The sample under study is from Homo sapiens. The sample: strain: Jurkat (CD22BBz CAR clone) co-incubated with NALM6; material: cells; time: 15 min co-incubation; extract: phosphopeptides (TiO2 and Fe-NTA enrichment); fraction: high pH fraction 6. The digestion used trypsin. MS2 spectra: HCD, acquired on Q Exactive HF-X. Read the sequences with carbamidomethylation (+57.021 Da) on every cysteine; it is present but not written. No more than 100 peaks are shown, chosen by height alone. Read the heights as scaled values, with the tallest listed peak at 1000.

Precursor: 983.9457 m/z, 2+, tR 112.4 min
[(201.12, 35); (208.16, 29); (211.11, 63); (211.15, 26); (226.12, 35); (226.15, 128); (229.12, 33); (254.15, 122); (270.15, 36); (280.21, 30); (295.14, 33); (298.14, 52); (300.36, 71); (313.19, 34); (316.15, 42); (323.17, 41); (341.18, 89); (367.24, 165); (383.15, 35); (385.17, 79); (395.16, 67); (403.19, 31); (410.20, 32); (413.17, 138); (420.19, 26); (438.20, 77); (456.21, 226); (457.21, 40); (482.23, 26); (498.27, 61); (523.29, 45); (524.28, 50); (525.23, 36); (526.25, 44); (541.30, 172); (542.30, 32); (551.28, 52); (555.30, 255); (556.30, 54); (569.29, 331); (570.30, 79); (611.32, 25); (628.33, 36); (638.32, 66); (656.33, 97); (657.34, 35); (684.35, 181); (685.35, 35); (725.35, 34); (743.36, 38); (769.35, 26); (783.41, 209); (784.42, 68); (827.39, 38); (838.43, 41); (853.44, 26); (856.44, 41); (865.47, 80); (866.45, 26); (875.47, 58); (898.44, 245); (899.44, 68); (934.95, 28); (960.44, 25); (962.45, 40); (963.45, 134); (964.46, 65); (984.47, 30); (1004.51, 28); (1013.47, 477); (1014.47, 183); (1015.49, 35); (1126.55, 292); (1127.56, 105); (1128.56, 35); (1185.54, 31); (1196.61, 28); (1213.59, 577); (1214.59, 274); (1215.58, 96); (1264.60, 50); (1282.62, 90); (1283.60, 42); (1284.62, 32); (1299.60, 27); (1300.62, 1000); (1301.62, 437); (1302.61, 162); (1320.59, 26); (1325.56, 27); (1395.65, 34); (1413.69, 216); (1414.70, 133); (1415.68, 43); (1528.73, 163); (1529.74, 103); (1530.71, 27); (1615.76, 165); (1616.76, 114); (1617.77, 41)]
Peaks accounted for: 280.21 is y2 +VR[Label:13C(6)], 367.24 is y3 +S, 555.30 is y5 +GM, 684.35 is y6 +E, 783.41 is y7 +V, 898.44 is y8 +D, 1013.47 is y9 +D, 1126.55 is y10 +L, 1213.59 is y11 +S, 1300.62 is y12 +S, 1413.69 is y13 +L, 1528.73 is y14 +D, 1615.76 is y15 +S, 1282.62 is y12-H2O, 1283.60 is y12-NH3, 254.15 is b3-H3PO4, 341.18 is b4-H3PO4, 456.21 is b5-H3PO4, 569.29 is b6-H3PO4, 656.33 is b7-H3PO4, 743.36 is b8-H3PO4, 856.44 is b9-H3PO4, 934.95 is parent-H3PO4 2+, 201.12 is int. LS, 229.12 is int. DL, 298.14 is int. LSD-H2O, 316.15 is int. LSD, 403.19 is int. SDLS, 457.21 is b5-H3PO4 13C, 556.30 is y5 13C, 570.30 is b6-H3PO4 13C, 685.35 is y6 13C, 784.42 is y7 13C, 899.44 is y8 13C, 1014.47 is y9 13C, 1127.56 is y10 13C, 1128.56 is y10 13C2, 1214.59 is y11 13C, 1301.62 is y12 13C, 1414.70 is y13 13C, 1529.74 is y14 13C, 1616.76 is y15 13C, 1617.77 is y15 13C2
Proposed peptide: AS[Phospho]LSDLSSLDDVEGMSVR[Label:13C(6)] (confidence 95%)
PTMs: phosphorylation on S2 and a heavy SILAC label on R18; Calculated mass: 1965.8698 Da; Intensity explained: 71%; Backbone bonds with an ion: 13 of 17; Protein match: E3 ubiquitin-protein ligase RNF34 (RNF34, Q969K3); Position in protein: 253-270; Neutral mass: 1965.877 Da; Residues the ladder does not order: A1-L3, G14-M15, V17-R18